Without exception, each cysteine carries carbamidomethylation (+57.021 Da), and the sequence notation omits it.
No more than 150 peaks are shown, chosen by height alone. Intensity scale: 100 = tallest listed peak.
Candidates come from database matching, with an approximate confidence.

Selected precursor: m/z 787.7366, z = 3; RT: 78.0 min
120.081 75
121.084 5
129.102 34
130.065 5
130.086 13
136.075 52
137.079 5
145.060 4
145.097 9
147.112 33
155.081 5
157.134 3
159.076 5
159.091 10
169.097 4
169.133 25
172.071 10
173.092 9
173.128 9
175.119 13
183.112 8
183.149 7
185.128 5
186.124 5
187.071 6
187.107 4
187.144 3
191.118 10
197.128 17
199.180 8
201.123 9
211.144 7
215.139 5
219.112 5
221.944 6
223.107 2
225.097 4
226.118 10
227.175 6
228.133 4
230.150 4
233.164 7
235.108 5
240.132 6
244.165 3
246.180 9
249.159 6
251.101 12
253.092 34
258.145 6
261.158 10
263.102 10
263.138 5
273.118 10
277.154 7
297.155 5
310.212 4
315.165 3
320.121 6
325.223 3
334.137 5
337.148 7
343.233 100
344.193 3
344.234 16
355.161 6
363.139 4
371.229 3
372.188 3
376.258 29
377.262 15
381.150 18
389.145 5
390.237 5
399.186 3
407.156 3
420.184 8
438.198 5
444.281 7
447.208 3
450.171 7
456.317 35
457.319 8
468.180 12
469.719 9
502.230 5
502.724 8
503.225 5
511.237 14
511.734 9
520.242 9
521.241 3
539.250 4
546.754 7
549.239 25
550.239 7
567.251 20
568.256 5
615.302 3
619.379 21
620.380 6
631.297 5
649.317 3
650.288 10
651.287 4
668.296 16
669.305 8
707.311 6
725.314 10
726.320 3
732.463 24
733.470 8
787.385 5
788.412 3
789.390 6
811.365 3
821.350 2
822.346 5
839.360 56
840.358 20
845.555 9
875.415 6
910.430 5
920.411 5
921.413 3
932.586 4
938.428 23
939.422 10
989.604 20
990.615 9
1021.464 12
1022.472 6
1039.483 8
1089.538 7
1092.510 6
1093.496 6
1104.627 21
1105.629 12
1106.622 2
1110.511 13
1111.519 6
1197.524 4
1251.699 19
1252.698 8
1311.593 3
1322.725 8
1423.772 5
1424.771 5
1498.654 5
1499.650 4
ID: DHQSVTGNVTAFDGSILYLPVK
Posterior probability: 0.99
Chemical formula: C106H165N27O34
Calculated monoisotopic mass: 2360.2012 Da
Precursor mass error: -5.6 ppm
Bonds covered: 20 of 21
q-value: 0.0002
Protein's organism: Mus musculus
Fragment annotation:
| m/z | ion |
|---|---|
| 147.112 | y1 |
| 246.180 | y2 |
| 343.233 | y3 |
| 456.317 | y4 |
| 619.379 | y5 |
| 732.463 | y6 |
| 845.555 | y7 |
| 932.586 | y8 |
| 989.604 | y9 |
| 1104.627 | y10 |
| 1251.699 | y11 |
| 1322.725 | y12 |
| 1423.772 | y13 |
| 253.092 | b2 |
| 381.150 | b3 |
| 468.180 | b4 |
| 567.251 | b5 |
| 668.296 | b6 |
| 725.314 | b7 |
| 839.360 | b8 |
| 420.184 | b8²⁺ |
| 938.428 | b9 |
| 469.719 | b9²⁺ |
| 1039.483 | b10 |
| 520.242 | b10²⁺ |
| 1110.511 | b11 |
| 129.102 | y1-H2O |
| 130.086 | y1-NH3 |
| 325.223 | y3-H2O |
| 363.139 | b3-H2O |
| 450.171 | b4-H2O |
| 549.239 | b5-H2O |
| 650.288 | b6-H2O |
| 707.311 | b7-H2O |
| 821.350 | b8-H2O |
| 920.411 | b9-H2O |
| 1021.464 | b10-H2O |
| 511.237 | b10-H2O²⁺ |
| 1092.510 | b11-H2O |
| 1093.496 | b11-NH3 |
| 546.754 | b11-H2O²⁺ |
| 1498.654 | b15-H2O |
| 225.097 | a2 |
| 811.365 | a8 |
| 910.430 | a9 |
| 145.060 | internal GS |
| 145.097 | internal TA-CO |
| 155.081 | internal TA-H2O |
| 159.076 | internal TG |
| 169.097 | internal SV-H2O |
| 169.133 | internal PV-CO |
| 172.071 | internal GN |
| 173.092 | internal TA |
| 173.128 | internal VT-CO |
| 183.112 | internal VT-H2O |
| 183.149 | internal LP-CO |
| 187.107 | internal SV |
| 191.118 | internal AF-CO |
| 197.128 | internal PV |
| 199.180 | internal IL-CO |
| 201.123 | internal VT |
| 211.144 | internal LP |
| 219.112 | internal AF |
| 227.175 | internal IL |
| 235.108 | internal FD-CO |
| 240.132 | internal VTG-H2O |
| 249.159 | internal LY-CO |
| 258.145 | internal VTG |
| 263.102 | internal FD |
| 273.118 | internal TGN |
| 277.154 | internal LY |
| 297.155 | internal QSV-H2O |
| 310.212 | internal LPV |
| 315.165 | internal QSV |
| 320.121 | internal FDG |
| 334.137 | internal AFD |
| 371.229 | internal GSIL |
| 372.188 | internal VTGN |
| 390.237 | internal ILY |
| 407.156 | internal FDGS |
| 120.081 | imm. F |
| 136.075 | imm. Y |
| 121.084 | imm. F M+1 |
| 137.079 | imm. Y M+1 |
| 344.234 | y3 M+1 |
| 457.319 | y4 M+1 |
| 511.734 | b10-H2O²⁺ M+1 |
| 550.239 | b5-H2O M+1 |
| 568.256 | b5 M+1 |
| 620.380 | y5 M+1 |
| 651.287 | b6-H2O M+1 |
| 669.305 | b6 M+1 |
| 726.320 | b7 M+1 |
| 733.470 | y6 M+1 |
| 840.358 | b8 M+1 |
| 921.413 | b9-H2O M+1 |
| 990.615 | y9 M+1 |
| 1022.472 | b10-H2O M+1 |
| 1105.629 | y10 M+1 |
| 1111.519 | b11 M+1 |
| 1252.698 | y11 M+1 |
| 1424.771 | y13 M+1 |
| 1499.650 | b15-H2O M+1 |

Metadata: Sample species: Mus musculus. Sample details: material: male germ cells; fraction: fraction 4. Cleavage enzyme: trypsin. Acquisition: HCD on Q Exactive HF.